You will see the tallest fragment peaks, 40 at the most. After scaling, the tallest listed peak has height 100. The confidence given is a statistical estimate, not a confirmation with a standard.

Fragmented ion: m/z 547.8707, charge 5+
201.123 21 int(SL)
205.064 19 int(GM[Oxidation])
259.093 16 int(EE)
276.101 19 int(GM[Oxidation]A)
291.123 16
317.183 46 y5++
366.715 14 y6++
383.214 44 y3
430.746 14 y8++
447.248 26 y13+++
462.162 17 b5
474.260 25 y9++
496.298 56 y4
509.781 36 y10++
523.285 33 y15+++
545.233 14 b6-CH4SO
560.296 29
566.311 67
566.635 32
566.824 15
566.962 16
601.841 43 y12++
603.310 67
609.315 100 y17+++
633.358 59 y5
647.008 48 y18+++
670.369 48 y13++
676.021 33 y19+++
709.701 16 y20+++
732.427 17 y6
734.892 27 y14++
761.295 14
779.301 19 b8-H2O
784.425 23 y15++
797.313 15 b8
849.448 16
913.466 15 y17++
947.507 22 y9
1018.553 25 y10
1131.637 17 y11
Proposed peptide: GEGM[Oxidation]AFTSLEEVEHALASGAVHLHAR, near certain
Modifications: oxidation on M4 | Elemental formula: C117H183N35O39S | Monoisotopic mass: 2734.3133 Da | Precursor error: +1.4 ppm | Measured neutral mass: 2734.317 Da | Order taken from the database: G1-A5, G19-A20, H24-R26

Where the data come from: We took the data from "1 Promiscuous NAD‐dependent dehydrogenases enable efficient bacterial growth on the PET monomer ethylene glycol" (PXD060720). The sample material stems from Paracoccus denitrificans SD1. Enzyme used for proteolysis: trypsin. Instrument used: Orbitrap Exploris 480. Fragmentation used: HCD.